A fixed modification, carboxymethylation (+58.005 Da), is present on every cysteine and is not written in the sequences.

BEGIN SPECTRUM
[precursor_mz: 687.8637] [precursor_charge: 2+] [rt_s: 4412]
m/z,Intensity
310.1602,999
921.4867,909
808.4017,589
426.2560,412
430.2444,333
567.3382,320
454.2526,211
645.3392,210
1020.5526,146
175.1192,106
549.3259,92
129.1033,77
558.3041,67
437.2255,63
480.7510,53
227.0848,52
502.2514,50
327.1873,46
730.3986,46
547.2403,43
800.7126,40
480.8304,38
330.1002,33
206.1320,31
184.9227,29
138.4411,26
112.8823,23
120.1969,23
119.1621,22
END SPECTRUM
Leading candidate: K[Biotin]VIYSQPSAR [90%]
Mods: biotinylation on K1
Formula: C61H99N17O17S
Monoisotopic mass: 1373.7126 Da
Precursor mass error: +0.2 ppm
Intensity explained: 70%
Bond coverage: 7 of 9
Protein's organism: Homo sapiens
Observed mass: 1373.713 Da
Residues whose order the peaks leave open: P7-A9
Labelled peaks: 921.49 is y8, 808.40 is y7, 426.26 is a2, 430.24 is y4, 567.34 is b3, 454.25 is b2, 645.34 is y6, 1020.55 is y9, 175.12 is y1, 549.33 is b3-H2O, 558.30 is y5, 437.23 is b2-NH3, 327.19 is a1, 730.40 is b4

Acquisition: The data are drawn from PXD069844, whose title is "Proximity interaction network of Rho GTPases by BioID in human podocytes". The sample originates from Homo sapiens. Sample conditions: material: immortalized podocytes, streptavidin pulldown; treatment: BioID bait Rac1; genotype: wild type. Digestion of the proteins employed trypsin. The instrument was Orbitrap Fusion.